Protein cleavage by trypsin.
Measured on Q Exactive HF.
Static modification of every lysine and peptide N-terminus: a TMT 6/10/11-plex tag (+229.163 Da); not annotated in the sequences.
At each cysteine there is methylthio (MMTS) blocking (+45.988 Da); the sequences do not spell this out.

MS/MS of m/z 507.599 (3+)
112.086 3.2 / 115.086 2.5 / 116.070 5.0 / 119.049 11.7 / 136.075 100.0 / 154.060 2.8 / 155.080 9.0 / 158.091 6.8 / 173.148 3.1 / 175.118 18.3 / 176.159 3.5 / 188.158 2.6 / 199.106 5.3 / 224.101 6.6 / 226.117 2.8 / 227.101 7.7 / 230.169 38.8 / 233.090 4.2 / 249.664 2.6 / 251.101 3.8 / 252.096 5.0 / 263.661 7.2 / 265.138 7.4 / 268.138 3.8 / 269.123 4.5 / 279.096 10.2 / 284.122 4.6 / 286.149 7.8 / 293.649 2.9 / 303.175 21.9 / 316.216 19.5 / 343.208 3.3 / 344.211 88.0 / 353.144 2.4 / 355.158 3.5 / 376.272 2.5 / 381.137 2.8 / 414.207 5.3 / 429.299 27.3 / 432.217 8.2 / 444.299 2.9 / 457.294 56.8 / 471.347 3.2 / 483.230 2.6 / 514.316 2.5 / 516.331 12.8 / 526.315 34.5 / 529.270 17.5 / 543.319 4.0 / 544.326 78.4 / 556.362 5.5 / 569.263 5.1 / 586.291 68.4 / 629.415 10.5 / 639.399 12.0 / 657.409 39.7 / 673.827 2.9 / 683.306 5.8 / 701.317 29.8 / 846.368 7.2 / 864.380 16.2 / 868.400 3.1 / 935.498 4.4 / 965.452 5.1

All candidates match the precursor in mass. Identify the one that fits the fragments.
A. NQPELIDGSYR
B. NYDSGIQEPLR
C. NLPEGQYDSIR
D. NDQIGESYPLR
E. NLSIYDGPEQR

E - NLSIYDGPEQR. Counting the matched b and y ions gives 2 for A, 2 for B, 3 for C, 2 for D and 14 for E.

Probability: 99%
Ion assignments:
* 136.075 = imm Y
* 344.211 = b1
* 544.326 = b3
* 586.291 = y5
* 457.294 = b2
* 657.409 = b4
* 230.169 = intact tag
* 526.315 = b3-H2O
* 701.317 = y6
* 429.299 = a2
* 303.175 = y2
* 316.216 = a1
* 175.118 = y1
* 529.270 = y4
* 864.380 = y7
* 516.331 = a3
* 639.399 = b4-H2O
* 629.415 = a4
* 279.096 = internal YD
* 155.080 = internal GP
* 432.217 = y3
* 286.149 = y2-NH3
* 227.101 = internal PE
* 265.138 = y4++
* 846.368 = y7-H2O
* 158.091 = y1-NH3
* 683.306 = y6-H2O
* 414.207 = y3-H2O
* 199.106 = internal PE-CO
* 569.263 = y5-NH3
* 284.122 = internal GPE
* 935.498 = b6
* 251.101 = internal YD-CO
* 355.158 = internal PEQ
* 112.086 = imm R-NH3
* 293.649 = y5++